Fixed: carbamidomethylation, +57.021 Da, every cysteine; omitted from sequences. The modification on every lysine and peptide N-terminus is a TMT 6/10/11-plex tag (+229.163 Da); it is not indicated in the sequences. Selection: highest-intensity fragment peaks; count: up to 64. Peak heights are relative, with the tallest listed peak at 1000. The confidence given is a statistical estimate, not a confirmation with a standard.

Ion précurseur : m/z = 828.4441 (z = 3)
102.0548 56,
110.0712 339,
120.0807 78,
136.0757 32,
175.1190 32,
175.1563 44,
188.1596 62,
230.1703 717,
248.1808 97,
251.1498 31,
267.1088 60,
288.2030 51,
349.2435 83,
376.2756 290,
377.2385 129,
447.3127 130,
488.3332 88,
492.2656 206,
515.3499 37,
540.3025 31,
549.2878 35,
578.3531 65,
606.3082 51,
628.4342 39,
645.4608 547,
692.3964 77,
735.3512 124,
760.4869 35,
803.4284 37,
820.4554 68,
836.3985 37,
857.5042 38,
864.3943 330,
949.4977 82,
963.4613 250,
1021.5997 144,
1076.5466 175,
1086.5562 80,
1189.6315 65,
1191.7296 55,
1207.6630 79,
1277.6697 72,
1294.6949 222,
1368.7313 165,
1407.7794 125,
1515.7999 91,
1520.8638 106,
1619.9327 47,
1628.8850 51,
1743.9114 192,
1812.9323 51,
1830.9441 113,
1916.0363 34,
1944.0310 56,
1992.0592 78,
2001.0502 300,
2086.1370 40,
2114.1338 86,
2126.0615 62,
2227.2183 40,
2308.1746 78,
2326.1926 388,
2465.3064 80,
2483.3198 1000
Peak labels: y1 = 376.2756, y3 = 645.4608, y4 = 760.4869, y6 = 1021.5997, y8 = 1207.6630, y9 = 1294.6949, y10 = 1407.7794, y11 = 1520.8638, y12 = 1619.9327, y16 = 1992.0592, b1 = 377.2385, b2 = 492.2656, b3 = 549.2878, b4 = 606.3082, b5 = 735.3512, b6 = 864.3943, b7 = 963.4613, b8 = 1076.5466, b9 = 1189.6315, y2-NH3 = 515.3499, y3-NH3 = 628.4342, y5-NH3 = 857.5042, y9-NH3 = 1277.6697, a1 = 349.2435, a6 = 836.3985, precursor = 2483.3198, immonium E = 102.0548, immonium F = 120.0807, intact tag = 230.1703
Peptide: FDGGEEVLISGEFNDLRK
Certainty: 99%
Chemical formula: C105[13C]8H177N25[15N]2O35 | Calculated mass: 2482.3109 Da | Error: -0.2 ppm | Cleavages seen: 14 of 17 | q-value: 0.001 | Protein: 2,4-dienoyl-CoA reductase [(3E)-enoyl-CoA-producing], mitochondrial (DECR1, Q16698) | Organism: Homo sapiens | Precursor neutral mass: 2482.310 Da

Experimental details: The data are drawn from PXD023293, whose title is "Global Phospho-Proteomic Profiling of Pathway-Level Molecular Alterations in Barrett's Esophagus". Sample source (organism): Homo sapiens. Conditions of this sample: material: esophageal biopsy; multiplexed: Barrett's esophagus, paired adjacent normal and non-Barrett's control biopsies. The peptides result from digestion with trypsin. Instrument used: Q Exactive HF-X. Where isotope peaks gave a fragment's charge, it was converted to its singly charged m/z.